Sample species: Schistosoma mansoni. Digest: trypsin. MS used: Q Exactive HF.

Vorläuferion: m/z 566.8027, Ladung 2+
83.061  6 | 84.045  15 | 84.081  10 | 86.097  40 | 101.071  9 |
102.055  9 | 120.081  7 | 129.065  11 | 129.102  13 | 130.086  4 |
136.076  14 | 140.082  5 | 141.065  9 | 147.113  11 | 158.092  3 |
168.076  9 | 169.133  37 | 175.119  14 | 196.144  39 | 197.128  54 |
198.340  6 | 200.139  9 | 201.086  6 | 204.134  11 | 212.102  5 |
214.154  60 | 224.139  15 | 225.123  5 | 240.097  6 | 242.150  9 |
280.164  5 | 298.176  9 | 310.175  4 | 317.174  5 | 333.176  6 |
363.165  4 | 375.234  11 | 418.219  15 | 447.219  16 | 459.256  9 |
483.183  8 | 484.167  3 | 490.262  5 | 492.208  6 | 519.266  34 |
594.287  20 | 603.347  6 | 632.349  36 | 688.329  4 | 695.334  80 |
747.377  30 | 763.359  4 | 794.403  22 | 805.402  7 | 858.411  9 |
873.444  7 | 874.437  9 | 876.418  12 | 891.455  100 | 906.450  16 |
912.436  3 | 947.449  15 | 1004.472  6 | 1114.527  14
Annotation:
imm. E-H2O: 84.045
imm. K-NH3: 84.081
imm. L/I: 86.097
a1: 101.071
imm. E: 102.055
imm. F: 120.081
y1-H2O: 129.102
y1-NH3: 130.086
y1: 147.113
internal PV-CO: 169.133
internal PV: 197.128
y2: 204.134
a2: 214.154
b2-H2O: 224.139
b2-NH3: 225.123
b2: 242.150
internal PVT-H2O: 280.164
internal PVT: 298.176
y3: 333.176
internal TFN: 363.165
y4: 447.219
internal TFNE: 492.208
y5: 594.287
internal PVTFNE: 688.329
y6: 695.334
y7: 794.403
y8-H2O: 873.444
y8-NH3: 874.437
y8: 891.455
Best candidate: QLPVTFNEGK
Confidence in the match: near certain, 99%
PTMs: none | Molecular formula: C51H81N13O16 | Calculated mass: 1131.5924 Da | Matched intensity: 60% | Bond coverage: 8 of 9
Probable co-eluting peptide: QGAEDITGWR [z=2] - y1 175.119, y3 418.219, y4 519.266, y5 632.349, y6 747.377, y7 876.418, y9 1004.472